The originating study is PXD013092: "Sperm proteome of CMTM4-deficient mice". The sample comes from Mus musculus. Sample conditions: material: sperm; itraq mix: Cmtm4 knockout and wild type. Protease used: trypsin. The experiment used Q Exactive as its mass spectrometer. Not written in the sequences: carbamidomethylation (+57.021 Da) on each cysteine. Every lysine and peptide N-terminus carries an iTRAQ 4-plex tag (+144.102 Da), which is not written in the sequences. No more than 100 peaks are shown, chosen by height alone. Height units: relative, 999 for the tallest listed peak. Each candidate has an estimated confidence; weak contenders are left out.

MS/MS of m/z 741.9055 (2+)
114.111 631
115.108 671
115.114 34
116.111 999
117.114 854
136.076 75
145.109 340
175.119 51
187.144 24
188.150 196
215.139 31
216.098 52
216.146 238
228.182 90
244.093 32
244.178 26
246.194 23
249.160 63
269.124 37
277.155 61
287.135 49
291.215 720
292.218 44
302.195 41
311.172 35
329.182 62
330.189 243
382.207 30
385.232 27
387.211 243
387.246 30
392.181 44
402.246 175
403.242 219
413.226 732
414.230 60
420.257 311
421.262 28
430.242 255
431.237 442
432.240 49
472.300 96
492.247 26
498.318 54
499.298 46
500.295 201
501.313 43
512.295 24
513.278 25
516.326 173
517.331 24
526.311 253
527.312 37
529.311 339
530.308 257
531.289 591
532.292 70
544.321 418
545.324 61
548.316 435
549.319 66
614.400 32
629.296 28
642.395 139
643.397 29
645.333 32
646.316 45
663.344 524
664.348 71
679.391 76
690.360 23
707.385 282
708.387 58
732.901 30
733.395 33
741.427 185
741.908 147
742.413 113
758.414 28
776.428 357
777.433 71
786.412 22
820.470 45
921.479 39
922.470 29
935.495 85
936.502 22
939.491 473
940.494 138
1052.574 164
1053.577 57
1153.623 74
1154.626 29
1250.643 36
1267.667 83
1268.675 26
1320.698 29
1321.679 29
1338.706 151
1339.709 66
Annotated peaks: y1 at 291.22, y2 at 420.26, y3 at 548.32, y4 at 663.34, y5 at 776.43, y6 at 939.49, y7 at 1052.57, y8 at 1153.62, y9 at 1267.67, b1 at 216.15, b2 at 330.19, b3 at 431.24, b4 at 544.32, b5 at 707.39, b6 at 820.47, b7 at 935.50, y2-H2O at 402.25, y3-H2O at 530.31, y3-NH3 at 531.29, y4-H2O at 645.33, y4-NH3 at 646.32, y5-H2O at 758.41, y6-H2O at 921.48, y6-NH3 at 922.47, y9-NH3 at 1250.64, b3-H2O at 413.23, b4-H2O at 526.31, b5-NH3 at 690.36, a1 at 188.15, a2 at 302.20, a3 at 403.24, a4 at 516.33, a5 at 679.39, parent-H2O++ at 732.90, parent-NH3++ at 733.40, parent++ at 741.91, int. TL-CO at 187.14, int. TL at 215.14, int. NT at 216.10, int. DQ at 244.09, int. LY-CO at 249.16, int. LY at 277.16, int. NTL-H2O at 311.17, int. NTL at 329.18, int. YID at 392.18, int. NTLY at 492.25, Y immonium at 136.08, intact tag at 145.11, tag reporter at 114.11, tag reporter at 115.11, tag reporter at 115.11, tag reporter at 116.11, tag reporter at 117.11, y1 M+1 at 292.22, b3-H2O M+1 at 414.23, y2 M+1 at 421.26, b3 M+1 at 432.24, a4 M+1 at 517.33, b4-H2O M+1 at 527.31, y3-NH3 M+1 at 532.29, b4 M+1 at 545.32, y3 M+1 at 549.32, y4 M+1 at 664.35, b5 M+1 at 708.39, parent++ M+1 at 742.41, y5 M+1 at 777.43, b7 M+1 at 936.50, y6 M+1 at 940.49, y7 M+1 at 1053.58, y8 M+1 at 1154.63, y9 M+1 at 1268.68
Putative peptide: ANTLYIDQEK (almost certain, 99%)
Mods: only the fixed ones
From protein: Tektin-3 (Tekt3, Q6X6Z7)
Measured neutral mass: 1481.796 Da
Stretches of unproven order: none